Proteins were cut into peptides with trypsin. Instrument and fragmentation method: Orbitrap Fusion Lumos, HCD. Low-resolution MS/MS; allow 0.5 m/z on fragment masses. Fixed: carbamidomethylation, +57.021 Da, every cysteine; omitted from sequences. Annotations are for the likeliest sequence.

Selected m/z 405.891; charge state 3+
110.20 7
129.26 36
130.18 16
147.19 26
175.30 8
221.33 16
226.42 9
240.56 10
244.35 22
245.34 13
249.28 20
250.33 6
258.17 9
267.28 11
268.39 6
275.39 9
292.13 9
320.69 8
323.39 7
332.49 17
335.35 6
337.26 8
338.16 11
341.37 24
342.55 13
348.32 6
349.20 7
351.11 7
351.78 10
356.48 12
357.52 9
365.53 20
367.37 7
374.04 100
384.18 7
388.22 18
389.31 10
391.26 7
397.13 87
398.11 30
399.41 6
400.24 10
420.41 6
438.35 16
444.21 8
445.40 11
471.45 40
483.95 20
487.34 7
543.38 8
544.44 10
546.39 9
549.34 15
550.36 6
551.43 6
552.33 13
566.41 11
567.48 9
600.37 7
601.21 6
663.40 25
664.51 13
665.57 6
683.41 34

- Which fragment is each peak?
  147.19  y_1 +K
487.34  y_4 +IVK
600.37  y_5 +L
471.45  b_8²⁺
258.17  y_2-NH3
374.04  b_3 or y_3

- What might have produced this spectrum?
    EEDNQLIVKK	high

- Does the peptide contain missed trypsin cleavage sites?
  The chain stayed uncut after K9, which makes 1.

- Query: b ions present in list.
  b8.

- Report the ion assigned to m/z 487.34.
  It is y_4 at m/z 487.34: the last 4 residues (IVKK), charge 1+.

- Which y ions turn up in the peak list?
  y1, y4 and y5.